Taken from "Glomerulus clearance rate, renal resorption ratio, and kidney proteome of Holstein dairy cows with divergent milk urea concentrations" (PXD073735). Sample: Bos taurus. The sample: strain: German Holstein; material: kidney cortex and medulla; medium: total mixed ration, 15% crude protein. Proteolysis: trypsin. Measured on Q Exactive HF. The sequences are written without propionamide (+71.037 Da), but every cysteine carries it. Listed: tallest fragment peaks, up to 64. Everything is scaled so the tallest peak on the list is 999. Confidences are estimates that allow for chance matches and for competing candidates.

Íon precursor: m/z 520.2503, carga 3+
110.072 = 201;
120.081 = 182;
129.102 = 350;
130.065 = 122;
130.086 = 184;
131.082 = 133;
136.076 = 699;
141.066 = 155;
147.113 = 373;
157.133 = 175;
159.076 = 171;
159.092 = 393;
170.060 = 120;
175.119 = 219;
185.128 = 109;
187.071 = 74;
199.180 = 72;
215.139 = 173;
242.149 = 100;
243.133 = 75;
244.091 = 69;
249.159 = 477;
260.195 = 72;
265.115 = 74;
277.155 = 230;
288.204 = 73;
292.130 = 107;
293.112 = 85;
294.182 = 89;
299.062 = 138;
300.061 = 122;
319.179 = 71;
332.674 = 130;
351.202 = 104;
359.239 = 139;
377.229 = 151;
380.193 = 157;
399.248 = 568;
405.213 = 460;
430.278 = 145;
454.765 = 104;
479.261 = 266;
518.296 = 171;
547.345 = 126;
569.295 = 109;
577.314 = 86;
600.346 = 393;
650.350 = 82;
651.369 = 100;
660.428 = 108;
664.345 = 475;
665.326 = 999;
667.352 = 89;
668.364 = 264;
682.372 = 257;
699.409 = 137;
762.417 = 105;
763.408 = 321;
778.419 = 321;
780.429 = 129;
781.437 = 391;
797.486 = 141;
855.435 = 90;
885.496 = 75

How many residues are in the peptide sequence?
Residues: 15.

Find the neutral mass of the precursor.
1557.729 Da, which is the difference m/z − 1.00728 multiplied by 3.

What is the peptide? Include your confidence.
ASSSGGYWVSM[+15.9949]AAIR
Confidence in the match: near certain, 99%

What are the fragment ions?
mz,ion
175.119,y1
288.204,y2
359.239,y3
430.278,y4
577.314,y5
664.345,y6
332.674,y6^2
763.408,y7
159.076,b2
600.346,y6-CH4SO
885.496,y8-CH4SO
141.066,b2-H2O
131.082,a2
136.076,imm(Y)
159.092,imm(W)

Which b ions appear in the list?
b2.

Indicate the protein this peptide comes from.
Adipocyte plasma membrane-associated protein (APMAP, Q3T0E5), residues 309 to 323.

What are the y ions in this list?
y1, y2, y3, y4, y5, y6 and y7.